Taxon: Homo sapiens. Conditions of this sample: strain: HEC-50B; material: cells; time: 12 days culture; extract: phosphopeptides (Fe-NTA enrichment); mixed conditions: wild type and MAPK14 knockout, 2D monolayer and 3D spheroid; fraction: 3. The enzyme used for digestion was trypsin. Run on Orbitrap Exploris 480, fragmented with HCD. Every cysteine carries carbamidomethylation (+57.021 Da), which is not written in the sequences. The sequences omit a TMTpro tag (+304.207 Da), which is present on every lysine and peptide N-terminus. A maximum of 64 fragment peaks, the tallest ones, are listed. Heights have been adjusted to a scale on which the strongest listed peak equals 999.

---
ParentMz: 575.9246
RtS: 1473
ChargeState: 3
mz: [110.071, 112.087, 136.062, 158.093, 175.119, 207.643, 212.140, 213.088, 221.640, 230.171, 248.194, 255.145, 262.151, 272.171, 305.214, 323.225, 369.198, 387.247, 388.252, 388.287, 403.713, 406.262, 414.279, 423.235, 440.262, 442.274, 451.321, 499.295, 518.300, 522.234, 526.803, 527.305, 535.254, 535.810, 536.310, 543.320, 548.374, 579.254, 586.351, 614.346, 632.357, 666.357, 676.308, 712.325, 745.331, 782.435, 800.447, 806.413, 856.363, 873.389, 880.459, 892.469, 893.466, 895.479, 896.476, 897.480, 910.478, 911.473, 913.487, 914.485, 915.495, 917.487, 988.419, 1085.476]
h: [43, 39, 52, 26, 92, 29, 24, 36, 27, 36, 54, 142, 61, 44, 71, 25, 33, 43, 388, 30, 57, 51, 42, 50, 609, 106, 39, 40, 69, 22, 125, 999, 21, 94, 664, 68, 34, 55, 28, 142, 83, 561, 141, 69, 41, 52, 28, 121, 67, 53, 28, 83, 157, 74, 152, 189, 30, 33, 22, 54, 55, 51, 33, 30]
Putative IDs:
1. HTPDQS[Phospho]PGMESR 90%
Modifications: phosphorylation on S6 | Precursor mass error: +0.3 ppm | Share of listed intensity explained: 14% | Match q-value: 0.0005 | Taxon: Homo sapiens | Residues the ladder does not order: P3-S6, M9-E10
Fragment ions:
175.12	y1
262.15	y2
522.23	y4
579.25	y5
676.31	y6
442.27	b1
221.64	b1^2
543.32	b2
158.09	y1-17
745.33	y7-98
873.39	y8-98
988.42	y9-98
1085.48	y10-98
369.20	b4-18^2
414.28	a1
110.07	immonium H
112.09	immonium R-17
305.21	tag ion